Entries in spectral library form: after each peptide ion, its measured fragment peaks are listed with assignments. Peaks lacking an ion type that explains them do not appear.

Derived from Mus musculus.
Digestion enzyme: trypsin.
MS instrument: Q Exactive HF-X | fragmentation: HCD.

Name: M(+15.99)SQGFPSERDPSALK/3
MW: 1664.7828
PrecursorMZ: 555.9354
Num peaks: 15
120.080 32 Imm-F
129.102 67 y1-H2O
130.087 38 y1-NH3
147.113 72 y1
171.075 19 b2-CH4SO
207.079 26 a2
260.196 22 y2
515.320 72 y5
550.291 100 y10 2+
623.825 19 y11 2+
652.335 76 y12 2+
707.859 23 y13-NH3 2+
716.370 25 y13 2+
759.883 18 y14 2+
1099.576 25 y10
Reliability: near certain

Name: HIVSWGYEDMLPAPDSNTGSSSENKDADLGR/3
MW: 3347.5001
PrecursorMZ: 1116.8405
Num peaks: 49
251.150 59 b2
332.208 27 b3-H2O
345.224 36 y3
350.218 26 b3
419.240 8 b4-H2O
437.250 13 b4
531.289 24 y5
605.322 10 b5-H2O
623.335 9 b5
646.312 13 y6
680.350 9 b6
718.832 6 y14 2+
819.370 25 y16 2+
843.414 12 b7
888.458 8 y8
916.410 8 y18-H2O 2+
916.899 10 y18-NH3 2+
925.412 69 y18 2+
960.930 6 y19 2+
972.457 11 b8
1000.455 10 y9-NH3
1000.950 14 y20-NH3 2+
1009.457 100 y20 2+
1017.489 5 y9
1065.993 15 y21 2+
1087.482 38 b9
1104.531 10 y10
1110.832 8 precursor-H2O 3+
1131.522 13 y22 2+
1189.029 6 y23 2+
1191.557 14 y11
1218.526 44 b10
1253.566 8 y24 2+
1278.595 11 y12
1313.595 6 b11-H2O
1331.612 76 b11
1335.596 26 y13
1363.610 17 y26 2+
1436.660 16 y14
1456.626 8 y27 2+
1500.144 16 y28 2+
1500.658 47 y28 2+ isotope
1541.175 7 y29-NH3 2+
1549.670 37 y29 2+
1637.731 15 y16
1752.743 6 y17
1849.825 40 y18
1920.858 6 y19
2000.906 9 y20-NH3
Reliability: near certain